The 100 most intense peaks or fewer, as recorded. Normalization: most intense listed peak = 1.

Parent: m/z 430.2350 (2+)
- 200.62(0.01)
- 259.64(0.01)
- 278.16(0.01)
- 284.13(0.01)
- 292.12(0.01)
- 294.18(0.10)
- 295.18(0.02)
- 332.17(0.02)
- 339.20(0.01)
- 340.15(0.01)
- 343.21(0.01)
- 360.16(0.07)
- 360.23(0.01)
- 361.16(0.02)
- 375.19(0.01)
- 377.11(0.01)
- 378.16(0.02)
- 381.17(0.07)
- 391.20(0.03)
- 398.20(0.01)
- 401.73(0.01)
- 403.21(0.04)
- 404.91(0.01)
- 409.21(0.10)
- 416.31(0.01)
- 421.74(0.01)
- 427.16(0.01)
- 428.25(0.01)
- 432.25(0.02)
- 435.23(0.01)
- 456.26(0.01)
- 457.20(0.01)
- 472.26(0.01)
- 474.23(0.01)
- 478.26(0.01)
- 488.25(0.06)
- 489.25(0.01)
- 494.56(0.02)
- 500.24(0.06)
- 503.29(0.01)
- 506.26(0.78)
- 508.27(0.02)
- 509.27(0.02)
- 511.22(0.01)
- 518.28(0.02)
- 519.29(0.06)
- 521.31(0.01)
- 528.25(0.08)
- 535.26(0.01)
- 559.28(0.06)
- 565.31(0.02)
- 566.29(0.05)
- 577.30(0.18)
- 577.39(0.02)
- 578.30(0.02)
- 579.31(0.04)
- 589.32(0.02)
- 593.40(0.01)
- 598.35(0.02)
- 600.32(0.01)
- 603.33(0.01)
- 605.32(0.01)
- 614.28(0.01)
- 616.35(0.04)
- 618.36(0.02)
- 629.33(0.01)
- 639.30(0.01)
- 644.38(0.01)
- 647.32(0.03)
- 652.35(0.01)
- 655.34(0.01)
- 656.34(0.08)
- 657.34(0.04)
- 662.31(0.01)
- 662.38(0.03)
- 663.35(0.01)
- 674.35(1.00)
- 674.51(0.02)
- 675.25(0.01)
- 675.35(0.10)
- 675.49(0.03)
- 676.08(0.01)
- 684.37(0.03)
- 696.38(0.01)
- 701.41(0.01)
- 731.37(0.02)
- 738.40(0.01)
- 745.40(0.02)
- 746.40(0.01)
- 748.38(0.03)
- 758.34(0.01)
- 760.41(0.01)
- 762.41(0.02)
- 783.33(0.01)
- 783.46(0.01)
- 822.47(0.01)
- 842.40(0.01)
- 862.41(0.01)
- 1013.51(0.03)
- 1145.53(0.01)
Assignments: 294.18 [y2 +FK], 409.21 [y3 +D], 506.26 [y4 +P], 577.30 [y5 +A], 674.35 [y6 +P], 401.73 [y7 2+ +K], 566.29 [b6], 391.20 [y3-H2O], 488.25 [y4-H2O], 559.28 [y5-H2O], 656.34 [y6-H2O], 360.16 [PDF internal], 381.17 [PAPD internal], 295.18 [y2 M+1], 361.16 [PDF internal M+1], 489.25 [y4-H2O M+1], 578.30 [y5 M+1], 657.34 [y6-H2O M+1], 675.35 [y6 M+1]
Potential peptides: {"GKPAPDFK": "99%"}
Modifications: none
Molecular formula: C40H62N10O11
Monoisotopic mass: 858.4600 Da
Backbone bonds with an ion: 6 of 7
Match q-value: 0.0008
Protein: Peroxiredoxin-2 (PRDX2, P32119)
Residues: 9-16
Precursor neutral mass: 858.455 Da
Peptide ends: one end was not made by the enzyme

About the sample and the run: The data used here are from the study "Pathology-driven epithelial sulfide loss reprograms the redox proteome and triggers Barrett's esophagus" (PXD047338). The sample derives from Homo sapiens. The sample: material: esophageal biopsy. Enzymatic digestion was performed using trypsin. Spectra from timsTOF Pro 2.